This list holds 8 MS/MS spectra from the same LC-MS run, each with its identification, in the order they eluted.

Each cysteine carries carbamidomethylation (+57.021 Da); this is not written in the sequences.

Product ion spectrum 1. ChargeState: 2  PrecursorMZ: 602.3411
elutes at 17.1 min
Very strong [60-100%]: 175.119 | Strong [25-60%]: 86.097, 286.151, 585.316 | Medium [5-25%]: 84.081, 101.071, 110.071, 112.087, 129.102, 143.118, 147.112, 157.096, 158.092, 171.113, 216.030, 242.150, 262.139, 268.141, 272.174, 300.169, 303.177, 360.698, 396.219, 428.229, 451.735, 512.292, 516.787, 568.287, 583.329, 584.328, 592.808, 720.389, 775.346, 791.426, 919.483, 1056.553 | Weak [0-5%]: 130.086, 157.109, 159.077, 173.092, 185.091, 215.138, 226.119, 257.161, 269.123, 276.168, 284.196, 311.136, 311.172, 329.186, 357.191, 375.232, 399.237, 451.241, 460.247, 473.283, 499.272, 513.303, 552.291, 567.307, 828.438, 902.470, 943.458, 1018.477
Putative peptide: GLLQAHAHVTR picked at isotope +1
How sure: near certain, 99%
Elemental formula: C52H87N19O14
From protein: MarR-family transcriptional regulator (FRAAL6084, Q0RCW6)
Taxon: Frankia alni
Precursor neutral mass: 1202.668 Da (M+1 peak)
Ions assigned:
| m/z | ion |
|---|---|
| 175.119 | y1 |
| 276.168 | y2 |
| 375.232 | y3 |
| 512.292 | y4 |
| 583.329 | y5 |
| 720.389 | y6 |
| 360.698 | y6++ |
| 791.426 | y7 |
| 396.219 | y7++ |
| 919.483 | y8 |
| 460.247 | y8++ |
| 516.787 | y9++ |
| 171.113 | b2 |
| 284.196 | b3 |
| 828.438 | b8 |
| 157.109 | y1-H2O |
| 158.092 | y1-NH3 |
| 451.241 | y8-H2O++ |
| 451.735 | y8-NH3++ |
| 143.118 | a2 |
| 242.150 | LQ internal |
| 86.097 | immonium L/I |
| 101.071 | immonium Q |
| 110.071 | immonium H |
| 112.087 | immonium R-NH3 |
| 584.328 | y5 13C |

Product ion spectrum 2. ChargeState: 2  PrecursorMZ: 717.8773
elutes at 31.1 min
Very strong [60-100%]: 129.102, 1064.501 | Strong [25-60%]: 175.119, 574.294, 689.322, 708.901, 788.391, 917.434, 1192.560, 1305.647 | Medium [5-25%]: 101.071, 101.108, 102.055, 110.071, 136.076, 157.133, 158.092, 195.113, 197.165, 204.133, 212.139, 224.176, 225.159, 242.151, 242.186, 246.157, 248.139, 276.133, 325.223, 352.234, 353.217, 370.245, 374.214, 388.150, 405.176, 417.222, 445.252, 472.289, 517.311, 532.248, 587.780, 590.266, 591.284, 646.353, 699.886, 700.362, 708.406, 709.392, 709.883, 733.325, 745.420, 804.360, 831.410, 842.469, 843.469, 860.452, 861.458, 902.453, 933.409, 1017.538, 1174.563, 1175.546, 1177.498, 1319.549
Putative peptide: KLQFEVDEAQAR picked at isotope +1
How sure: near certain, 99%
Elemental formula: C62H100N18O21
From protein: Serine--tRNA ligase (serS, Q0RNT4)
Taxon: Frankia alni
Precursor neutral mass: 1433.740 Da (M+1 peak)
Ions assigned:
| m/z | ion |
|---|---|
| 175.119 | y1 |
| 246.157 | y2 |
| 374.214 | y3 |
| 445.252 | y4 |
| 574.294 | y5 |
| 689.322 | y6 |
| 788.391 | y7 |
| 917.434 | y8 |
| 1064.501 | y9 |
| 1192.560 | y10 |
| 1305.647 | y11 |
| 242.186 | b2 |
| 370.245 | b3 |
| 517.311 | b4 |
| 646.353 | b5 |
| 745.420 | b6 |
| 860.452 | b7 |
| 158.092 | y1-NH3 |
| 587.780 | y10-H2O++ |
| 224.176 | b2-H2O |
| 225.159 | b2-NH3 |
| 352.234 | b3-H2O |
| 353.217 | b3-NH3 |
| 101.108 | a1 |
| 242.151 | LQ internal |
| 248.139 | QF-CO internal |
| 276.133 | QF internal |
| 405.176 | QFE internal |
| 101.071 | immonium Q |
| 102.055 | immonium E |
| 861.458 | b7 13C |

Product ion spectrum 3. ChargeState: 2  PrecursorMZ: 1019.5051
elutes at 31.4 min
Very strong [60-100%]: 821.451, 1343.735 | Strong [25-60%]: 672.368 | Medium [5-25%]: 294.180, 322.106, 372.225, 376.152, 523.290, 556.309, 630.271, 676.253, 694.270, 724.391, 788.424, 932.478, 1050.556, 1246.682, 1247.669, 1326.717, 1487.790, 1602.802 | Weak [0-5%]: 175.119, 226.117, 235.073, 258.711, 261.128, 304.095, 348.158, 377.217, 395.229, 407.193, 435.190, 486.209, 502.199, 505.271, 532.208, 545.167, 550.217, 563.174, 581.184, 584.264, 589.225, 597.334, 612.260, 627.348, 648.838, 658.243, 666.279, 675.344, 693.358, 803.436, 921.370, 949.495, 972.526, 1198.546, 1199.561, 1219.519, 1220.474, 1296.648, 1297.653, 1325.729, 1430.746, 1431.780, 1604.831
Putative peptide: SSM[Oxidation]IDGSPPVTQPPAPSPQK picked at isotope +1
How sure: near certain, 99%
Elemental formula: C87H141N23O31S
From protein: K(+)-insensitive pyrophosphate-energized proton pump (hppA, Q0RBI5)
Taxon: Frankia alni
Precursor neutral mass: 2036.996 Da (M+1 peak)
Ions assigned:
| m/z | ion |
|---|---|
| 372.225 | y3 |
| 556.309 | y5 |
| 627.348 | y6 |
| 724.391 | y7 |
| 821.451 | y8 |
| 949.495 | y9 |
| 1050.556 | y10 |
| 1246.682 | y12 |
| 1343.735 | y13 |
| 672.368 | y13++ |
| 1430.746 | y14 |
| 1487.790 | y15 |
| 1602.802 | y16 |
| 322.106 | b3 |
| 435.190 | b4 |
| 550.217 | b5 |
| 694.270 | b7 |
| 803.436 | y8-H2O |
| 932.478 | y9-NH3 |
| 1325.729 | y13-H2O |
| 1326.717 | y13-NH3 |
| 304.095 | b3-H2O |
| 532.208 | b5-H2O |
| 589.225 | b6-H2O |
| 630.271 | b7-CH4SO |
| 676.253 | b7-H2O |
| 1198.546 | b12-H2O |
| 407.193 | a4 |
| 666.279 | a7 |
| 226.117 | QP internal |
| 235.073 | SM[Oxidation] internal |
| 261.128 | M[Oxidation]I internal |
| 294.180 | PPV internal |
| 348.158 | SM[Oxidation]I internal |
| 376.152 | M[Oxidation]ID internal |
| 395.229 | PPVT internal |
| 523.290 | PPVTQ internal |

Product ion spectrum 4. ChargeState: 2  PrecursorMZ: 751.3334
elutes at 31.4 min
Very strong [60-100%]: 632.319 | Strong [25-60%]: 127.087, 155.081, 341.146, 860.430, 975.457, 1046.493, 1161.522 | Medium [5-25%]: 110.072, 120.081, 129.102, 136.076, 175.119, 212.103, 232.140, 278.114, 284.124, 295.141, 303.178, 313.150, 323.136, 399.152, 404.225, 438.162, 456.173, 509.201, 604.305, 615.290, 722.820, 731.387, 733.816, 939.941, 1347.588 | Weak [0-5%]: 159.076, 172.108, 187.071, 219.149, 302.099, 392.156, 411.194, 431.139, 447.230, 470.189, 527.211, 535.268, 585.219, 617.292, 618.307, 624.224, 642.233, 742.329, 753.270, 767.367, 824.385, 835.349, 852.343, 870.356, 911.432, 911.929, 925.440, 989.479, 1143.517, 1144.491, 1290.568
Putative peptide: GPGEN[Deamidated]ADEVPMTAGR
How sure: near certain, 99%
Elemental formula: C60H96N18O25S
Precursor mass error: +0.5 ppm
From protein: Acetate--CoA ligase (acs, Q0RDF8)
Taxon: Frankia alni
Precursor neutral mass: 1500.652 Da
Ions assigned:
| m/z | ion |
|---|---|
| 175.119 | y1 |
| 232.140 | y2 |
| 303.178 | y3 |
| 404.225 | y4 |
| 535.268 | y5 |
| 632.319 | y6 |
| 731.387 | y7 |
| 860.430 | y8 |
| 975.457 | y9 |
| 1046.493 | y10 |
| 1161.522 | y11 |
| 1290.568 | y12 |
| 1347.588 | y13 |
| 722.820 | y14++ |
| 155.081 | b2 |
| 212.103 | b3 |
| 341.146 | b4 |
| 456.173 | b5 |
| 527.211 | b6 |
| 642.233 | b7 |
| 615.290 | y6-NH3 |
| 1143.517 | y11-H2O |
| 1144.491 | y11-NH3 |
| 323.136 | b4-H2O |
| 438.162 | b5-H2O |
| 509.201 | b6-H2O |
| 624.224 | b7-H2O |
| 753.270 | b8-H2O |
| 852.343 | b9-H2O |
| 127.087 | a2 |
| 313.150 | a4 |
| 742.329 | p-H2O++ |
| 159.076 | GE-CO internal |
| 187.071 | GE internal |
| 284.124 | PGE internal |
| 302.099 | GEN[Deamidated] internal |
| 399.152 | PGEN[Deamidated] internal |
| 431.139 | EN[Deamidated]AD internal |
| 470.189 | PGEN[Deamidated]A internal |
| 585.219 | PGEN[Deamidated]AD internal |

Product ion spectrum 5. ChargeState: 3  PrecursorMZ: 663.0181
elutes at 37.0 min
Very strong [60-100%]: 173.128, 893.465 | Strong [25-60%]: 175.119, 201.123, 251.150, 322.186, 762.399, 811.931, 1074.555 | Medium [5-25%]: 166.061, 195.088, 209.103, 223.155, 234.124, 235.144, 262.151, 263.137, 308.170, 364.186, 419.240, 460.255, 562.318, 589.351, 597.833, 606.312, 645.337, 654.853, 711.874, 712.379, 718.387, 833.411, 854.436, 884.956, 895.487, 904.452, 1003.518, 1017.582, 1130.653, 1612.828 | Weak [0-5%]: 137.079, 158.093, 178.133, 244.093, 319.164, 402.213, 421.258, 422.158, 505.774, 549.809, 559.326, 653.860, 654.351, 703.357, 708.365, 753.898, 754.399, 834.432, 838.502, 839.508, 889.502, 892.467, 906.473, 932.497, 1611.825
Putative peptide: TVYVTNNALRPPAEVADR picked at isotope +1
How sure: near certain, 99%
Elemental formula: C86H140N26O28
From protein: Pyridoxal phosphate phosphatase (FRAAL5187, Q0RFB9)
Taxon: Frankia alni
Precursor neutral mass: 1986.032 Da (M+1 peak)
Ions assigned:
| m/z | ion |
|---|---|
| 175.119 | y1 |
| 460.255 | y4 |
| 854.436 | y8 |
| 505.774 | y9++ |
| 562.318 | y10++ |
| 597.833 | y11++ |
| 654.853 | y12++ |
| 711.874 | y13++ |
| 762.399 | y14++ |
| 811.931 | y15++ |
| 893.465 | y16++ |
| 201.123 | b2 |
| 364.186 | b3 |
| 906.473 | b17++ |
| 158.093 | y1-NH3 |
| 703.357 | y13-NH3++ |
| 884.956 | y16-NH3++ |
| 173.128 | a2 |
| 235.144 | VY-CO internal |
| 263.137 | VY internal |
| 712.379 | y13++ 13C |

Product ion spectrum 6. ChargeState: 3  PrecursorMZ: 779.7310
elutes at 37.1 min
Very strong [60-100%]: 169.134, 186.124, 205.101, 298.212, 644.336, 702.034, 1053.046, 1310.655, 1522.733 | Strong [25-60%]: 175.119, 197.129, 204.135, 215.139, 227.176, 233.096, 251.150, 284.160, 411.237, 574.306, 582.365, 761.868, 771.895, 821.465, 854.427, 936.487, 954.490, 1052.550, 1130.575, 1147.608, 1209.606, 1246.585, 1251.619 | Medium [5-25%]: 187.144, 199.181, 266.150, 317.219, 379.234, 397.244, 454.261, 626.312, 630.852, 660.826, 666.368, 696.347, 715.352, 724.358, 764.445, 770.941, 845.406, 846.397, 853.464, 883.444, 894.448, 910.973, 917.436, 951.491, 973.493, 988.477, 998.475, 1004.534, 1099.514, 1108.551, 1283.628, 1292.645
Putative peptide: TMPVSLGKPSSPSMDGPHNVLGK picked at isotope +1
How sure: near certain, 99%
Elemental formula: C100H166N28O32S2
From protein: Lipoprotein (FRAAL4507, Q0RH84)
Taxon: Frankia alni
Precursor neutral mass: 2336.171 Da (M+1 peak)
Ions assigned:
| m/z | ion |
|---|---|
| 204.135 | y2 |
| 317.219 | y3 |
| 764.445 | y7 |
| 821.465 | y8 |
| 411.237 | y8++ |
| 936.487 | y9 |
| 1251.619 | y12 |
| 626.312 | y12++ |
| 1522.733 | y15 |
| 761.868 | y15++ |
| 854.427 | y17++ |
| 910.973 | y18++ |
| 954.490 | y19++ |
| 1052.550 | y21++ |
| 702.034 | y21+++ |
| 233.096 | b2 |
| 186.124 | y2-H2O |
| 660.826 | y13-H2O++ |
| 205.101 | a2 |
| 266.150 | PVS-H2O internal |
| 284.160 | PVS internal |
| 397.244 | PVSL internal |
| 582.365 | PVSLGK internal |
| 1053.046 | y21++ 13C |

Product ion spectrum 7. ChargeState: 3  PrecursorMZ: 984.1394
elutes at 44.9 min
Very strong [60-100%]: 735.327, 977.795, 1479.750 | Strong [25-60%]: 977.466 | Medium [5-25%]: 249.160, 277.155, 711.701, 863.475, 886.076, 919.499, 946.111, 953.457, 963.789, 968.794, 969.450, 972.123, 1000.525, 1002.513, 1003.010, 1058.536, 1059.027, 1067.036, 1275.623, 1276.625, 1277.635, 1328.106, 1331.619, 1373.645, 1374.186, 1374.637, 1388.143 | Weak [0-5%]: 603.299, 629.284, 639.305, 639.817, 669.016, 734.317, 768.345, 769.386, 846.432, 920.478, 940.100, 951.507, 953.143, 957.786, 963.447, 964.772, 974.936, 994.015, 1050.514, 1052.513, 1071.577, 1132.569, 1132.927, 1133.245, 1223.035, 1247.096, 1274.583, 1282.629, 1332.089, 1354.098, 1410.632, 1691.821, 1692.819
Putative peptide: IYYCTDERRPDGFGFAHNTFVNLR picked at isotope +2
How sure: very likely, 90%
Elemental formula: C132H190N38O38S
From protein: Isochorismatase-like domain-containing protein (FRAAL3166, Q0RKZ5)
Taxon: Frankia alni
Precursor neutral mass: 2949.396 Da (M+2 peak)
Ions assigned:
| m/z | ion |
|---|---|
| 863.475 | y7 |
| 1000.525 | y8 |
| 1071.577 | y9 |
| 1479.750 | y13 |
| 1691.821 | y15 |
| 846.432 | y15++ |
| 1002.513 | y17++ |
| 1067.036 | y18++ |
| 277.155 | b2 |
| 629.284 | b9++ |
| 735.327 | b11++ |
| 974.936 | b16++ |
| 994.015 | y17-NH3++ |
| 1058.536 | y18-NH3++ |
| 1328.106 | y22-NH3++ |
| 249.160 | a2 |
| 977.466 | p-H2O+++ |
| 977.795 | p-NH3+++ |
| 1003.010 | y17++ 13C |
| 1692.819 | y15 13C |

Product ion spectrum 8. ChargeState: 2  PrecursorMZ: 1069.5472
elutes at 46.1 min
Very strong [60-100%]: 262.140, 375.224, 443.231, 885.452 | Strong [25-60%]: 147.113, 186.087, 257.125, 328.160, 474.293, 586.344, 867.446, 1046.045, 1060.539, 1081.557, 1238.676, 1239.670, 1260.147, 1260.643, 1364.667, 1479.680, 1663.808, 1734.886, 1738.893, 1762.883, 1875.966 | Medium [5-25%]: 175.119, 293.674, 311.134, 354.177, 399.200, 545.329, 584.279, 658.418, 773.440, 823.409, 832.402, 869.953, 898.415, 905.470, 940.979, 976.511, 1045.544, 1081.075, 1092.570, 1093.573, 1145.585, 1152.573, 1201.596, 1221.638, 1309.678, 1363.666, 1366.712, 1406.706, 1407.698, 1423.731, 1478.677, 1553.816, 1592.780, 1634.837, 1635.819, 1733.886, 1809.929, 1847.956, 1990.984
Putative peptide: ANAAAGQWQ[Deamidated]PRPDDLAVLDK picked at isotope +1
How sure: very likely, 90%
Elemental formula: C93H145N27O31
From protein: Oxidoreductase (FRAAL0954, Q0RS45)
Taxon: Frankia alni
Precursor neutral mass: 2137.080 Da (M+1 peak)
Ions assigned:
| m/z | ion |
|---|---|
| 147.113 | y1 |
| 262.140 | y2 |
| 375.224 | y3 |
| 474.293 | y4 |
| 545.329 | y5 |
| 658.418 | y6 |
| 773.440 | y7 |
| 1238.676 | y11 |
| 1553.816 | y13 |
| 1738.893 | y15 |
| 869.953 | y15++ |
| 1809.929 | y16 |
| 905.470 | y16++ |
| 940.979 | y17++ |
| 976.511 | y18++ |
| 186.087 | b2 |
| 257.125 | b3 |
| 328.160 | b4 |
| 399.200 | b5 |
| 584.279 | b7 |
| 1152.573 | b11 |
| 1364.667 | b13 |
| 1479.680 | b14 |
| 1592.780 | b15 |
| 1663.808 | b16 |
| 832.402 | b16++ |
| 1762.883 | b17 |
| 1875.966 | b18 |
| 1990.984 | b19 |
| 1221.638 | y11-NH3 |
| 311.134 | b4-NH3 |
| 823.409 | b16-H2O++ |
| 1847.956 | a18 |
| 1060.539 | p-NH3++ |
| 1239.670 | y11 13C |

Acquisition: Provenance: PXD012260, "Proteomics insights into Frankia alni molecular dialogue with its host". The material is from Frankia alni ACN14a. Experimental condition: strain: ACN14a. The proteins underwent trypsin digestion. Measurements were performed with Q Exactive as the instrument.